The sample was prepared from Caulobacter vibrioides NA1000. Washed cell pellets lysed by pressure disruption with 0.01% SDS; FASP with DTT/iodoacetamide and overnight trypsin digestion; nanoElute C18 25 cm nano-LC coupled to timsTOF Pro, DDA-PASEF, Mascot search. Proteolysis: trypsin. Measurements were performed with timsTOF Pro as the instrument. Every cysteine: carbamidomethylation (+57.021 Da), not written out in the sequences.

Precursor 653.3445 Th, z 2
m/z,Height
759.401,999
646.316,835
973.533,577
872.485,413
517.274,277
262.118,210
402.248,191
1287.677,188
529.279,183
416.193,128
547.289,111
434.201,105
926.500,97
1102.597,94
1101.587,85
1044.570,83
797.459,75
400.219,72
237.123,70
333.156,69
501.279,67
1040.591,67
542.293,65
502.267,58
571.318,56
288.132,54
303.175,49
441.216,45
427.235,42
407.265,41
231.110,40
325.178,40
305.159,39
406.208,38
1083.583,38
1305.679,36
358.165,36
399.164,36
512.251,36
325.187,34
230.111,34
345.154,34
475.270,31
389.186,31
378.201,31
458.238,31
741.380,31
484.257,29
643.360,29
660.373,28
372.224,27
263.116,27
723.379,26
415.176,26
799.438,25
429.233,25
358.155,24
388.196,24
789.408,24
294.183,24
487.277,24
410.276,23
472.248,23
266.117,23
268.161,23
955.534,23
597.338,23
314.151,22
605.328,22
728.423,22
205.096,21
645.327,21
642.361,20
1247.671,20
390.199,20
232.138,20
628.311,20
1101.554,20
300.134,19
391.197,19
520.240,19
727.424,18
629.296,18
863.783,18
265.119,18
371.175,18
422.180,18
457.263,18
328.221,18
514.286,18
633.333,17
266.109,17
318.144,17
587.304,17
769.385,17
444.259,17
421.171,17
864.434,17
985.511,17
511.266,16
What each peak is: y2 = 232.138, y3 = 303.175, y4 = 402.248, y5 = 517.274, y6 = 646.316, y7 = 759.401, y8 = 872.485, y9 = 973.533, y9++ = 487.277, y10 = 1044.570, y11 = 1101.587, b2 = 205.096, b3 = 262.118, b4 = 333.156, b5 = 434.201, b6 = 547.289, b7 = 660.373, b8 = 789.408, y6-H2O = 628.311, y6-NH3 = 629.296, y7-H2O = 741.380, y9-H2O = 955.534, y11-H2O = 1083.583, y11-H2O++ = 542.293, b5-H2O = 416.193, b6-H2O = 529.279, b7-H2O = 642.361, b10-H2O = 985.511, a4 = 305.159, a5 = 406.208, p = 1305.679, int. TLI = 328.221, int. TLIE = 457.263, y11 13C = 1102.597
Candidates: {"GFGATLIEDVAGR": "99%"}
Elemental formula: C57H92N16O19
Calculated monoisotopic mass: 1304.6725 Da
Order not shown by the fragments: G1-F2, G12-R13
Likely also present: TYLEAGYVIFK, charge 2, m/z 652.35; its peaks: b2 = 265.119, y2 = 294.183, b3 = 378.201, y3 = 407.265, y7 = 797.459, y8 = 926.500